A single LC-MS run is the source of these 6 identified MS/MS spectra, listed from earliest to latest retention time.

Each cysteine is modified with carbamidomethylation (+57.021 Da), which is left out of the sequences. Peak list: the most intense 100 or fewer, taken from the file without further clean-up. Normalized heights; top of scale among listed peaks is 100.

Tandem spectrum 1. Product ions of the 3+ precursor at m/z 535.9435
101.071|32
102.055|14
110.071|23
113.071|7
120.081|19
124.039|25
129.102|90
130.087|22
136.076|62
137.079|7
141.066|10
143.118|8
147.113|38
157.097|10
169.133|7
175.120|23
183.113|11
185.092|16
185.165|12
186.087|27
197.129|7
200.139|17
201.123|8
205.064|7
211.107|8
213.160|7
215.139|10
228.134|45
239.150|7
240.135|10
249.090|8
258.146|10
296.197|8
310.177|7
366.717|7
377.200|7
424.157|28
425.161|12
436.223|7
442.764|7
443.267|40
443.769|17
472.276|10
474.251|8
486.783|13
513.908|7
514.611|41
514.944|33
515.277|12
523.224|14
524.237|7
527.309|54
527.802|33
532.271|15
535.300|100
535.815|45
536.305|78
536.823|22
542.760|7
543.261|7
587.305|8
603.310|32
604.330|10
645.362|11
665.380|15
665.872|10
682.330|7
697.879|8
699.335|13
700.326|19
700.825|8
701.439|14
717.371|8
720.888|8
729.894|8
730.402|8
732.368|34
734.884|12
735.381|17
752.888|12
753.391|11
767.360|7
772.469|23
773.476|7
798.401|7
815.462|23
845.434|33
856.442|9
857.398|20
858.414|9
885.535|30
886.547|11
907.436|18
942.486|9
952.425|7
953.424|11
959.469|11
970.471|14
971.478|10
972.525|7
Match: M[Oxidation]ENQELIKQVTEK
Match probability: 90%
Other possibilities: none
Fragment matches: {"101.071": "imm Q", "102.055": "imm E", "129.102": "y1-H2O", "130.087": "y1-NH3", "147.113": "y1", "249.090": "a2", "258.146": "y2-H2O", "366.717": "y6^2", "377.200": "y3", "514.611": "prec-CH4SO^3", "514.944": "prec-CH4SO^3+i", "515.277": "prec-CH4SO^3+2i", "587.305": "y5-NH3", "604.330": "y5", "665.380": "y11^2", "720.888": "y12-H2O^2", "729.894": "y12^2", "730.402": "y12^2+i"}

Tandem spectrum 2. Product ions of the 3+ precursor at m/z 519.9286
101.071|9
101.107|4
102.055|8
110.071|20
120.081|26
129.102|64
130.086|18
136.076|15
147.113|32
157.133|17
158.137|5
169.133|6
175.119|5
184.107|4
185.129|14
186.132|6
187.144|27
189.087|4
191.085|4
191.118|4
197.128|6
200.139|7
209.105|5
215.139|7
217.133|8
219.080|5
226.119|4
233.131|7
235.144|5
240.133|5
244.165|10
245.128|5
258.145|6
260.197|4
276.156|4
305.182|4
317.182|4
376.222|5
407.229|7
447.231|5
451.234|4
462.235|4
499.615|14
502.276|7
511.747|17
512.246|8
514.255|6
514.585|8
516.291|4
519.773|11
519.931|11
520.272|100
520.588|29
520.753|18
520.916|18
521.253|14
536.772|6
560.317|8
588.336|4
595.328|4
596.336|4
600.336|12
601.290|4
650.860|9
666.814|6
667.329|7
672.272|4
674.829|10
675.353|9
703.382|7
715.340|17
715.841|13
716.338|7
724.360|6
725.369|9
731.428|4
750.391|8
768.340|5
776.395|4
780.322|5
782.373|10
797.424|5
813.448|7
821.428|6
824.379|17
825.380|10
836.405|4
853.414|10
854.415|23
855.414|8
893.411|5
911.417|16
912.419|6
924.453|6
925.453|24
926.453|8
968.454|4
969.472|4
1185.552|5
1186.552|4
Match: KPFSEEHLQWEK
Match probability: 99%
Other possibilities: none
Fragment matches: {"101.071": "imm Q", "101.107": "a1", "102.055": "imm E", "110.071": "imm H", "120.081": "imm F", "129.102": "y1-H2O", "130.086": "y1-NH3", "147.113": "y1", "258.145": "y2-H2O", "276.156": "y2", "462.235": "y3", "514.255": "prec-NH3^3", "514.585": "prec-NH3^3+i", "519.931": "prec^3", "666.814": "y10^2", "703.382": "y5", "715.340": "y11^2", "715.841": "y11^2+i", "716.338": "y11^2+2i", "969.472": "y7", "1185.552": "y9", "1186.552": "y9+i"}

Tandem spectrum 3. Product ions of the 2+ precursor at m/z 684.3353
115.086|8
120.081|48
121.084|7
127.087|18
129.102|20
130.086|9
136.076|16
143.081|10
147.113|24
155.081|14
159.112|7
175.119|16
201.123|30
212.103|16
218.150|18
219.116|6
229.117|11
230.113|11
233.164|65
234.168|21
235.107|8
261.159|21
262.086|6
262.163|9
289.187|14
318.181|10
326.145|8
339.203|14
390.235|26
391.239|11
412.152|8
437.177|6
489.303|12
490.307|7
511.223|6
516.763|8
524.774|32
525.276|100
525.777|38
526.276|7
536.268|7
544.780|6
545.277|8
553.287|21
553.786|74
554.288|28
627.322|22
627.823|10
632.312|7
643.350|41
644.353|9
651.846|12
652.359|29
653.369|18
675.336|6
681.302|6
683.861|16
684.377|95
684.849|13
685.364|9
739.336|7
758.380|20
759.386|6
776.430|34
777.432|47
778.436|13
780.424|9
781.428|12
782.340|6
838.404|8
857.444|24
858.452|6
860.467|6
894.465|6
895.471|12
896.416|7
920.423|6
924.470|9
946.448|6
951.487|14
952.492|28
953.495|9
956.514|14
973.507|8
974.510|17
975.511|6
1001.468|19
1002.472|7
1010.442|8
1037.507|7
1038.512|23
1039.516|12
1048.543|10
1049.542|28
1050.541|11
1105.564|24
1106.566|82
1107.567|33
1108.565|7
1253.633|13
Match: YTM[Oxidation]VVDPINSGR
Match probability: 90%
Other possibilities: none
Fragment matches: {"136.076": "imm Y", "175.119": "y1", "412.152": "b3", "511.223": "b4", "643.350": "y6", "644.353": "y6+i", "675.336": "prec-H2O^2", "758.380": "y7", "759.386": "y7+i", "857.444": "y8", "858.452": "y8+i", "956.514": "y9"}
Looks chimeric with: IFGPGNQYVTAAK, charge 2, m/z 683.36; its peaks: y1 147.113, y2 218.150, b2 261.159, y3 289.187, b3 318.181, y4 390.235, y5 489.303, y7 780.424, y8 894.465, y9 951.487, y10 1048.543, y11 1105.564

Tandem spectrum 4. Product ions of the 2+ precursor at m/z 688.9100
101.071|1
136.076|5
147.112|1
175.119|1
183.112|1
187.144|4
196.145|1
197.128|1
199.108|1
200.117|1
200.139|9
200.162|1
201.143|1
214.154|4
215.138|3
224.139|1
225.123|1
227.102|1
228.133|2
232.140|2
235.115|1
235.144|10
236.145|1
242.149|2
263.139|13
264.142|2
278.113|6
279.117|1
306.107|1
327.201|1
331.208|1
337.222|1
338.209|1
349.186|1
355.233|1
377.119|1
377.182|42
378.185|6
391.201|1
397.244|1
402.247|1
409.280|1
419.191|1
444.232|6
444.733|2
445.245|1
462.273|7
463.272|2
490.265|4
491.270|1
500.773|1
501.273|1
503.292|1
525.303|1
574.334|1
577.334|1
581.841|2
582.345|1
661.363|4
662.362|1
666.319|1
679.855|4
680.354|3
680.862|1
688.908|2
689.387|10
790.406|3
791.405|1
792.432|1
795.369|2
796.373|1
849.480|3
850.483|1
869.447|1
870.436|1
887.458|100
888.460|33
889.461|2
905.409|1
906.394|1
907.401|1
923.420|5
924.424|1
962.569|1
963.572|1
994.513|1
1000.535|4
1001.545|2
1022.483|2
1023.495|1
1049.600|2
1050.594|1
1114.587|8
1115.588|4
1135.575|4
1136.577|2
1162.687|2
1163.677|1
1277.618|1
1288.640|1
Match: TILSISGKPGLYK
Match probability: 90%
Other possibilities: none
Fragment matches: {"136.076": "imm Y", "147.112": "y1", "187.144": "a2", "197.128": "b2-H2O", "215.138": "b2", "397.244": "b4-H2O", "462.273": "y4-H2O", "463.272": "y4-H2O+i", "525.303": "y10^2", "577.334": "y5", "581.841": "y11^2", "582.345": "y11^2+i", "688.908": "prec^2", "849.480": "y8", "850.483": "y8+i", "962.569": "y9", "963.572": "y9+i", "1049.600": "y10", "1162.687": "y11"}
Looks chimeric with: VYNIPESATAVGR, charge 2, m/z 688.86; its peaks: y1 175.119, y2 232.140, b2 263.139, y3 331.208, b3 377.182, y4 402.247, b4 490.265, y5 503.292, y6 574.334, y7 661.363, y8 790.406, y9 887.458, y10 1000.535, y11 1114.587

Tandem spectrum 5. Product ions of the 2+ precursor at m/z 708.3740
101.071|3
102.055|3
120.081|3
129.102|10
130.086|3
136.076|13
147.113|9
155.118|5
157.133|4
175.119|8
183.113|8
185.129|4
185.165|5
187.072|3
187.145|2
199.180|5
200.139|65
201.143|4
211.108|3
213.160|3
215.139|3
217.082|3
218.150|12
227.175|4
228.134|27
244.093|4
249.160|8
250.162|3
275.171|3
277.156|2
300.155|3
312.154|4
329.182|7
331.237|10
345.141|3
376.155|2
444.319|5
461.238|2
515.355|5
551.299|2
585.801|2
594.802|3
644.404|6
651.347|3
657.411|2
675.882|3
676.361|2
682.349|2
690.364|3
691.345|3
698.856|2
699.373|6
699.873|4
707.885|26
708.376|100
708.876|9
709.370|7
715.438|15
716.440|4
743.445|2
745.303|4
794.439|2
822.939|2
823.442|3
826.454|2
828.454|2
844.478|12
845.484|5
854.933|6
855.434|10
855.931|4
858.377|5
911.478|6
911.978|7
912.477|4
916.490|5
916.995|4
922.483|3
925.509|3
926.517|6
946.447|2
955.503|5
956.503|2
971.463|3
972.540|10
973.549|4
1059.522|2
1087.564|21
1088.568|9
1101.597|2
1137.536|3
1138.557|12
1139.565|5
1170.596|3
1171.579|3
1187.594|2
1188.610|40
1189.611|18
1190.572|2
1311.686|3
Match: NLTDQEAEAIIAK
Match probability: 99%
Other possibilities: none
Fragment matches: {"101.071": "imm Q", "102.055": "imm E", "129.102": "y1-H2O", "130.086": "y1-NH3", "147.113": "y1", "157.133": "internal AI-CO", "185.129": "internal AI", "187.145": "internal LT-CO", "199.180": "internal II-CO", "200.139": "a2", "201.143": "a2+i", "211.108": "b2-NH3", "215.139": "internal LT", "217.082": "internal TD", "218.150": "y2", "227.175": "internal II", "228.134": "b2", "244.093": "internal DQ", "312.154": "b3-NH3", "329.182": "b3", "331.237": "y3", "345.141": "internal TDQ", "444.319": "y4", "515.355": "y5", "585.801": "y11-H2O^2", "594.802": "y11^2", "644.404": "y6", "651.347": "y12^2", "699.373": "prec-H2O^2", "699.873": "prec-H2O^2+i", "708.376": "prec^2", "708.876": "prec^2+i", "715.438": "y7", "716.440": "y7+i", "844.478": "y8", "845.484": "y8+i", "955.503": "y9-NH3", "956.503": "y9-NH3+i", "972.540": "y9", "973.549": "y9+i", "1087.564": "y10", "1088.568": "y10+i", "1170.596": "y11-H2O", "1171.579": "y11-NH3", "1188.610": "y11", "1189.611": "y11+i"}

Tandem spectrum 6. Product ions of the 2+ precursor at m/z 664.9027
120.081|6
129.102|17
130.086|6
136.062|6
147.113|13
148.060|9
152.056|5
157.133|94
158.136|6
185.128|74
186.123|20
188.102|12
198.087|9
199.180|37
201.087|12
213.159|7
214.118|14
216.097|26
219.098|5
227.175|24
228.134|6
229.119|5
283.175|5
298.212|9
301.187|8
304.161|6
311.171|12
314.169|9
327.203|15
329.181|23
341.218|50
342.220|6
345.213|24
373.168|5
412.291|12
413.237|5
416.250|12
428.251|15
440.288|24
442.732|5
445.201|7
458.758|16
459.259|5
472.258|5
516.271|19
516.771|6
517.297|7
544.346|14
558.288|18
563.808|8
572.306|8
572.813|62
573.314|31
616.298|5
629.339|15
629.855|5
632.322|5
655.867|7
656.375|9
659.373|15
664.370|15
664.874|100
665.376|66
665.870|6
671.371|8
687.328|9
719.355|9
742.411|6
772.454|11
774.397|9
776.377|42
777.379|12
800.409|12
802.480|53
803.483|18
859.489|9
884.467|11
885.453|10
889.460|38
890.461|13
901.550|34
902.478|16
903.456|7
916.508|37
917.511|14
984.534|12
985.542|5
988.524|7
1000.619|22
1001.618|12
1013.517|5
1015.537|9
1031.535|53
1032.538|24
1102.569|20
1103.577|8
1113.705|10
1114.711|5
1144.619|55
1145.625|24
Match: NTLVVPINFLAK
Match probability: 90%
Other possibilities: none
Fragment matches: {"120.081": "imm F", "129.102": "y1-H2O", "130.086": "y1-NH3", "147.113": "y1", "188.102": "a2", "198.087": "b2-H2O", "216.097": "b2", "301.187": "a3", "311.171": "b3-H2O", "329.181": "b3", "428.251": "b4", "802.480": "y7", "803.483": "y7+i", "901.550": "y8", "1000.619": "y9", "1001.618": "y9+i", "1113.705": "y10", "1114.711": "y10+i"}
Looks chimeric with: IINVLGSDGKLAE, charge 2, m/z 664.88; its peaks: y1 148.060, y2 219.098, b2 227.175, b3 341.218, b4 440.288, y5 517.297, y6 632.322, y7 719.355, y8 776.377, y9 889.460, y10 988.524, y11 1102.569

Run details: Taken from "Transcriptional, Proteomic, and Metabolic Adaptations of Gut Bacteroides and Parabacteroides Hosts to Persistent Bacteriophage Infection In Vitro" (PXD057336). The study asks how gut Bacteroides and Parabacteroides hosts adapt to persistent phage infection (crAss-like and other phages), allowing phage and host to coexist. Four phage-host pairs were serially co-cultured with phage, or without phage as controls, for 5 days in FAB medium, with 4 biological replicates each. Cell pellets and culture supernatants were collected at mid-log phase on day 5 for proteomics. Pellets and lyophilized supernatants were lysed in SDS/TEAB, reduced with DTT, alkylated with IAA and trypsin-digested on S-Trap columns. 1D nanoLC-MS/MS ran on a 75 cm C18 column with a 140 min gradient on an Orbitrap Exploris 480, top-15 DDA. Digestion of the proteins employed trypsin. Instrument = Orbitrap Exploris 480; fragmentation = HCD.